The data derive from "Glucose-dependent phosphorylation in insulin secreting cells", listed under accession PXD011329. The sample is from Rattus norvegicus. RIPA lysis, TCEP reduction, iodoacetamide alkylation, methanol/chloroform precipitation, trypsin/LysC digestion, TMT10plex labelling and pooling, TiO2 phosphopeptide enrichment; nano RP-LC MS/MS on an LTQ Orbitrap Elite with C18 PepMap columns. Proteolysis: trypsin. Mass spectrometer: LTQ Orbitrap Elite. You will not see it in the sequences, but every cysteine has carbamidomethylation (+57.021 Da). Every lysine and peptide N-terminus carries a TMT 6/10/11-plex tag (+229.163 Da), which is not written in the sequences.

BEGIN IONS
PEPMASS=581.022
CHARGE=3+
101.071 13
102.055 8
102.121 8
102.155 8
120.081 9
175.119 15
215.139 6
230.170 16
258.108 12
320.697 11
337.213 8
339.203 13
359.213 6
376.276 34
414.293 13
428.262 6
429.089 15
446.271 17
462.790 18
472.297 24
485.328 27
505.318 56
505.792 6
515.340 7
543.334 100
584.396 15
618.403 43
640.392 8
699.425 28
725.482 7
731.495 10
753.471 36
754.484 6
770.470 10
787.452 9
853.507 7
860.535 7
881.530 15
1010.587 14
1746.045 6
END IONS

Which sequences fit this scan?
ELAPLQELIEK [confident, 99%]

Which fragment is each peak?
ion	m/z
Imm-Q	101.071
Imm-E	102.055
cleaved tag	230.170
int. QE	258.108
int. PLQ	339.203
b1	359.213
y1	376.276
b2	472.297
y2	505.318
a3	515.340
b3	543.334
y3	618.403
b4	640.392
b5	753.471
y5	860.535
b6	881.530